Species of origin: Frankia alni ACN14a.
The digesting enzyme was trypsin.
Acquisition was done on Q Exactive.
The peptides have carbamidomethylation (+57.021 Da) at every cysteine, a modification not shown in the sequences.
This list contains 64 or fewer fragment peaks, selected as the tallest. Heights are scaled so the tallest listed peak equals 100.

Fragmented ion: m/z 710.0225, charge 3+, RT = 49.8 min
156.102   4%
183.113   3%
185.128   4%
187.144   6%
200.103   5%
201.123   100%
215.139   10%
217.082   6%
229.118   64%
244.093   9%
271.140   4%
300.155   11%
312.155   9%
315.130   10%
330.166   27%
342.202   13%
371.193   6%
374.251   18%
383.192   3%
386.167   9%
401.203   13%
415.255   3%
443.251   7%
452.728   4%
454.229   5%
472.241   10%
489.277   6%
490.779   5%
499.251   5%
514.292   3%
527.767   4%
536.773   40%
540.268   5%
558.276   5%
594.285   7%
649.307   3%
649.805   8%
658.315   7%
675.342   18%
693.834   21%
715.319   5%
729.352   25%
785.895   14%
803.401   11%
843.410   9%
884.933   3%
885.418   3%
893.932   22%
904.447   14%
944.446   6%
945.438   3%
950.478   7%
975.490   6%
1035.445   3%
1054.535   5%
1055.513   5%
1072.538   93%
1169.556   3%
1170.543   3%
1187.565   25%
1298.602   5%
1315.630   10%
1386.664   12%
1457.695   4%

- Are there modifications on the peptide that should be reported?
  No modification to report.

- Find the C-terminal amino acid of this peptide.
  The residue is lysine (K).

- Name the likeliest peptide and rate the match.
  * DIITDLAAQDPATQGEDARK | secure

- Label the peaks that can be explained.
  {"y3": 374.251, "y4": 489.277, "y6": 675.342, "y7": 803.401, "y8": 904.447, "y8 2+": 452.728, "y9": 975.490, "y10": 1072.538, "y10 2+": 536.773, "y11": 1187.565, "y11 2+": 594.285, "y12": 1315.630, "y12 2+": 658.315, "y13": 1386.664, "y13 2+": 693.834, "y14": 1457.695, "y14 2+": 729.352, "y15 2+": 785.895, "y16 2+": 843.410, "y17 2+": 893.932, "y18 2+": 950.478, "b2": 229.118, "b3": 342.202, "b4": 443.251, "b5": 558.276, "y10-H2O": 1054.535, "y10-NH3": 1055.513, "y10-H2O 2+": 527.767, "y11-H2O": 1169.556, "y11-NH3": 1170.543, "y12-NH3": 1298.602, "y12-H2O 2+": 649.307, "y12-NH3 2+": 649.805, "y17-H2O 2+": 884.933, "y17-NH3 2+": 885.418, "b5-H2O": 540.268, "a2": 201.123, "a4": 415.255, "internal LA": 185.128, "internal IT-CO": 187.144, "internal AQ": 200.103, "internal IT": 215.139, "internal TD": 217.082, "internal QD": 244.093, "internal AAQ": 271.140, "internal DLA": 300.155, "internal ITD-H2O": 312.155, "internal AQD": 315.130, "internal ITD": 330.166, "internal DLAA": 371.193, "internal AAQD": 386.167, "internal TDLA": 401.203}